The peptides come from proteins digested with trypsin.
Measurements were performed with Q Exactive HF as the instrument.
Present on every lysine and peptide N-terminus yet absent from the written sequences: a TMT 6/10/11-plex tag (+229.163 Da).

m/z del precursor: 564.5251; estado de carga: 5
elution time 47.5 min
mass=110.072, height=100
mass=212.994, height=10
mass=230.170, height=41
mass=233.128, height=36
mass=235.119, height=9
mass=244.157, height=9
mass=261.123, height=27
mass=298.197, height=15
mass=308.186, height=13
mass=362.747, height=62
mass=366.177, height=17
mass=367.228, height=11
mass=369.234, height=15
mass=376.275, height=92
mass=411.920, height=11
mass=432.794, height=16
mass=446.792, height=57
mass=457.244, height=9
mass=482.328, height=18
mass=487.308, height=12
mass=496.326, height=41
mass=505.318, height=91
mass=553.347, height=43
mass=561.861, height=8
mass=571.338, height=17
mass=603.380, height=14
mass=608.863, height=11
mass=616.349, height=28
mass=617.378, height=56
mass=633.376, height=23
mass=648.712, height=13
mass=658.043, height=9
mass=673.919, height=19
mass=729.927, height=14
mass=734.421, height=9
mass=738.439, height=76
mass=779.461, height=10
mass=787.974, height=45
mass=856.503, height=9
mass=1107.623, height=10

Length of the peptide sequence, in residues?
Length: 18 residues.

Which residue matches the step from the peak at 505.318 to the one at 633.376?
Observed difference: 128.058. Matching residue: glutamine (Q). Residue mass: 128.059.

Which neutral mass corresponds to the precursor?
Using (m/z − 1.00728) × 5, the mass is 2817.589 Da.

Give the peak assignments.
Imm-H = 110.072, whole tag = 230.170, internal PY-28 = 233.128, internal HP = 235.119, y2-18^2+ = 244.157, internal PY = 261.123, b4^3+ = 298.197, y3-18^2+ = 308.186, b2^2+ = 362.747, internal EVH = 366.177, b1 = 367.228, b6^3+ = 369.234, y1 = 376.275, b7^3+ = 411.920, b4^2+ = 446.792, y2-18 = 487.308, b5^2+ = 496.326, y2 = 505.318, b6^2+ = 553.347, b11^3+ = 571.338, b7-17^2+ = 608.863, y3-17 = 616.349, b7^2+ = 617.378, y3 = 633.376, b13^3+ = 658.043, b8^2+ = 673.919, b9-17^2+ = 729.927, y4 = 734.421, b9^2+ = 738.439, b10-17^2+ = 779.461, b10^2+ = 787.974, b11^2+ = 856.503, y7 = 1107.623

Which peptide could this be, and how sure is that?
- HKPAVNQIEVHPYLTQEK (prob. 99%)

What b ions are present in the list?
b1, b2, b4, b5, b6, b7, b8, b9, b10, b11 and b13.

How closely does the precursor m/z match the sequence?
Theoretical m/z 564.5295; mass error -7.7 ppm.

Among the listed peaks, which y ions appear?
y1, y2, y3, y4 and y7.

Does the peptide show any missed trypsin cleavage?
No missed cleavages.